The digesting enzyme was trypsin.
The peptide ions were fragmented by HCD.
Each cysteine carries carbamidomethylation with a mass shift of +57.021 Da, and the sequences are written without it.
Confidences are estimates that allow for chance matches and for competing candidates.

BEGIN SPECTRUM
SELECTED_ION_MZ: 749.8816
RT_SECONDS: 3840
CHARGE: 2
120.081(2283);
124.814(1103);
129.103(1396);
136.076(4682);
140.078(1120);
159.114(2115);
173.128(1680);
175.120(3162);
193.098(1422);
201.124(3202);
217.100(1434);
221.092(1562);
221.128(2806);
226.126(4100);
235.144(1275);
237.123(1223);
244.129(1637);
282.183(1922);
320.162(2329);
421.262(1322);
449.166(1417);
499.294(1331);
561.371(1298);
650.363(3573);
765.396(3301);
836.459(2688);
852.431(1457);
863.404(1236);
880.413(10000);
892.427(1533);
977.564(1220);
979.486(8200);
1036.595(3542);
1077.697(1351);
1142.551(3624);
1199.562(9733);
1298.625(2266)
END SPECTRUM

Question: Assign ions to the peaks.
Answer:
| m/z | ion |
|---|---|
| 175.120 | y1 |
| 421.262 | y3 |
| 650.363 | y5 |
| 765.396 | y6 |
| 880.413 | y7 |
| 979.486 | y8 |
| 1142.551 | y9 |
| 1199.562 | y10 |
| 1298.625 | y11 |
| 201.124 | b2 |
| 863.404 | y7-NH3 |
| 282.183 | b3-H2O |
| 173.128 | a2 |
| 193.098 | internal GY-CO |
| 221.092 | internal GY |
| 244.129 | internal SVG |
| 320.162 | internal VGY |
| 120.081 | imm F |
| 136.076 | imm Y |

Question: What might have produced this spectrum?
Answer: {"ISVGYVDDTQFVR": "99%"}